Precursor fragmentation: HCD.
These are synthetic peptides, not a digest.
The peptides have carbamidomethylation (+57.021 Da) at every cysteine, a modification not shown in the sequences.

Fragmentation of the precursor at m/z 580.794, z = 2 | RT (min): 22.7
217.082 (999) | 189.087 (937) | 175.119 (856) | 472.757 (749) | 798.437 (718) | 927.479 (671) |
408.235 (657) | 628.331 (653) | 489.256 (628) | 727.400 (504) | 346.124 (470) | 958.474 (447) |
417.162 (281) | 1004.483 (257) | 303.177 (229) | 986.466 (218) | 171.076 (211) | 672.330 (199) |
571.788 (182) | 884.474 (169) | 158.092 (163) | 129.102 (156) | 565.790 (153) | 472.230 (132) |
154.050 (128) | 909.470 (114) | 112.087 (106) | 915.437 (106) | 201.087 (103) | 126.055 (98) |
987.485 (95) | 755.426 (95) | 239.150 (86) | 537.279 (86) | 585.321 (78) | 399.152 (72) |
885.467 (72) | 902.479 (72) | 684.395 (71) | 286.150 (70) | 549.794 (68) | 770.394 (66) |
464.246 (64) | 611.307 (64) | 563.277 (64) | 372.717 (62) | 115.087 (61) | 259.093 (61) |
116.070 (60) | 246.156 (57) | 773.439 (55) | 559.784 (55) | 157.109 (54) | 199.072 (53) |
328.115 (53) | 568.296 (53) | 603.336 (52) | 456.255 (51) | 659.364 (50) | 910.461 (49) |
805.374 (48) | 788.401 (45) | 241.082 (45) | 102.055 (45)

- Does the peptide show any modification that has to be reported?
  No reportable modification.

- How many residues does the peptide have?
  The peptide is 10 residues long.

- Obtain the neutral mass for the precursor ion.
  1159.573 Da, which is the difference m/z − 1.00728 multiplied by 2.

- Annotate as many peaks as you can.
  175.119 (y1), 246.156 (y2), 303.177 (y3), 489.256 (y4), 372.717 (y6 2+), 408.235 (y7 2+), 472.757 (y8 2+), 537.279 (y9 2+), 217.082 (b2), 346.124 (b3), 417.162 (b4), 672.330 (b6), 915.437 (b8), 986.466 (b9), 157.109 (y1-H2O), 158.092 (y1-NH3), 286.150 (y3-NH3), 472.230 (y4-NH3), 628.331 (y5-NH3), 727.400 (y6-NH3), 798.437 (y7-NH3), 927.479 (y8-NH3), 464.246 (y8-NH3 2+), 199.072 (b2-H2O), 328.115 (b3-H2O), 399.152 (b4-H2O), 189.087 (a2), 958.474 (a9), 571.788 (parent-H2O 2+), 201.087 (internal EA), 241.082 (internal EE-H2O), 259.093 (internal EE), 456.255 (internal EAVR), 102.055 (imm E), 112.087 (imm R-NH3)

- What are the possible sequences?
  1. SEEAVRWGAR | almost certain

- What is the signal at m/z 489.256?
  The identity of the m/z 489.256 peak is y4: the last 4 residues (WGAR), charge 1+.